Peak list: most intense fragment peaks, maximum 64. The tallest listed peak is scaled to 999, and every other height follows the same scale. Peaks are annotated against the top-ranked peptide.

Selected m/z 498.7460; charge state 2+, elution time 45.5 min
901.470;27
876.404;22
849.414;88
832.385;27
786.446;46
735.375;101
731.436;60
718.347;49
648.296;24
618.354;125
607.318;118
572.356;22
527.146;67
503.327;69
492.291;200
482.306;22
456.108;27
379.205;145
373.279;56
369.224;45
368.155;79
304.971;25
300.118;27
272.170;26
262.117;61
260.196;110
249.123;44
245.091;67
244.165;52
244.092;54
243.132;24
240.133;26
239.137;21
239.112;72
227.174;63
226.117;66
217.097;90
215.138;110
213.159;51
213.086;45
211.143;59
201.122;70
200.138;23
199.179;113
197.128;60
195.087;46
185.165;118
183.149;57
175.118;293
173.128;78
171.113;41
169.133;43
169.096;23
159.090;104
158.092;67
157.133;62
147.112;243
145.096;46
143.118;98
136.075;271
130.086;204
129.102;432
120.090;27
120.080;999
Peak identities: {"120.080": "immonium F", "158.092": "y1-17", "175.118": "y1", "245.091": "b2-17", "262.117": "b2", "379.205": "y3", "492.291": "y4", "607.318": "y5", "718.347": "y6-17", "735.375": "y6", "832.385": "y7-17", "849.414": "y7"}
Ranking:
- FNQDLGFR [0.99]
PTMs: none
Calculated mass: 995.4825 Da
Intensity explained: 37%
Bond coverage: 6 of 7
Protein: Ankyrin repeat and BTB/POZ domain-containing protein 2 (Abtb2, Q7TQI7)
Protein positions: 486-493
Organism: Mus musculus
Observed mass: 995.477 Da
Order not shown by the fragments: G6-F7

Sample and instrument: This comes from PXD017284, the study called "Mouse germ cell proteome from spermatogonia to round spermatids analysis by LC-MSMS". The sample was obtained from Mus musculus. Recorded for this sample: material: male germ cells; fraction: fraction 3. The proteins were cleaved with trypsin. Fragmentation was carried out by HCD, with Q Exactive HF as the instrument.